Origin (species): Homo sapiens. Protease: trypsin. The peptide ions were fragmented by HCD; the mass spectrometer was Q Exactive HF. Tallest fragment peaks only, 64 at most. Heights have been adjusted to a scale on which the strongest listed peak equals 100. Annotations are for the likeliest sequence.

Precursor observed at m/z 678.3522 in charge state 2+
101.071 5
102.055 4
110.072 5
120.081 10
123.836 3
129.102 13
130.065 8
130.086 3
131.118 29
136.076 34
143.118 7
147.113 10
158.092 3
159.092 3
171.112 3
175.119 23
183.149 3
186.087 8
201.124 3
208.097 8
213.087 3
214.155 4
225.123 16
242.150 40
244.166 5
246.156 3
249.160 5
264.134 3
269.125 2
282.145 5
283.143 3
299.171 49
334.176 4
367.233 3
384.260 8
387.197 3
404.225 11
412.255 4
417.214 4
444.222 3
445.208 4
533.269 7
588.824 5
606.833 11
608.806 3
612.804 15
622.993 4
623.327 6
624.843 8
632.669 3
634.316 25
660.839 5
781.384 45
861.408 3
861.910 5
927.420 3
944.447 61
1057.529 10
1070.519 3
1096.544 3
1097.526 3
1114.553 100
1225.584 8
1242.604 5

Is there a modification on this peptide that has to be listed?
No reportable modification.

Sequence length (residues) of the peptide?
Residues: 11.

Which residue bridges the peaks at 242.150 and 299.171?
Spacing 57.021 -> glycine (G), residue mass 57.021.

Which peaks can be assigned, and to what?
mz,ion
175.119,y1
404.225,y3
533.269,y4
634.316,y5
781.384,y6
944.447,y7
1057.529,y8
1114.553,y9
1242.604,y10
242.150,b2
299.171,b3
412.255,b4
158.092,y1-NH3
387.197,y3-NH3
927.420,y7-NH3
1096.544,y9-H2O
1097.526,y9-NH3
1225.584,y10-NH3
612.804,y10-H2O²⁺
225.123,b2-NH3
282.145,b3-NH3
214.155,a2
384.260,a4
143.118,int. GL-CO
171.112,int. GL
186.087,int. QG
334.176,int. GLY
101.071,Imm-Q
102.055,Imm-E
120.081,Imm-F
136.076,Imm-Y

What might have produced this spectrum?
IQGLYFTETQR
Confidence: secure, 99%